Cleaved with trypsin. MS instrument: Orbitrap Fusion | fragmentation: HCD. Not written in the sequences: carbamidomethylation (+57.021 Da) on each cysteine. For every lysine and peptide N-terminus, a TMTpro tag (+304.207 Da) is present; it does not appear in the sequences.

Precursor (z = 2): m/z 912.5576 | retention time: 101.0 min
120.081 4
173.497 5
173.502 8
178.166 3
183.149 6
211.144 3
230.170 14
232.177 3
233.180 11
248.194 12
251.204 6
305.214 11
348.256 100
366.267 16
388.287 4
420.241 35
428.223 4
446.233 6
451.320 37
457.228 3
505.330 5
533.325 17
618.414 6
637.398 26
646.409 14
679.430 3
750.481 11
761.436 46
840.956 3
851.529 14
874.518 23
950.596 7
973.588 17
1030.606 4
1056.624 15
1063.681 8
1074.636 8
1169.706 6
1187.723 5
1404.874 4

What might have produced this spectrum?
DLIDLVTLWK - very strong

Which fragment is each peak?
451.320 = y1, 637.398 = y2, 750.481 = y3, 851.529 = y4, 950.596 = y5, 1063.681 = y6, 1404.874 = y9, 420.241 = b1, 533.325 = b2, 646.409 = b3, 761.436 = b4, 874.518 = b5, 973.588 = b6, 1074.636 = b7, 1187.723 = b8, 1056.624 = b7-H2O, 1169.706 = b8-H2O, 505.330 = a2, 618.414 = a3, 305.214 = cleaved tag

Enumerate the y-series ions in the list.
y1, y2, y3, y4, y5, y6 and y9.